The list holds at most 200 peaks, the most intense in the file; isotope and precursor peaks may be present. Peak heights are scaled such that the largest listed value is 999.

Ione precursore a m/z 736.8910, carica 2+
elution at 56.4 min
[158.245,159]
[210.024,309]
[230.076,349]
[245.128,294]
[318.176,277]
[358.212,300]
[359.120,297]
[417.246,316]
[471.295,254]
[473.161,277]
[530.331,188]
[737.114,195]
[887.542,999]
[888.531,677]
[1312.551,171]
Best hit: NDENIPFLLVGNK - high
Modified residues: none
Share of listed intensity explained: 70%
Bond coverage: 7 of 12
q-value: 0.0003
Precursor neutral mass: 1471.767 Da
Order not fixed by the main ion series: N1-D2, P6-L8, G11-K13
Fragment ions: 230.076 b2+ | 245.128 internal-PF | 318.176 y3+ | 358.212 internal-IPF | 359.120 b3+ | 417.246 y4+ | 471.295 internal-IPFL | 473.161 b4+ | 530.331 y5+ | 887.542 y8+

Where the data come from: For digestion, trypsin was used. Instrument: Q Exactive; fragmentation: HCD.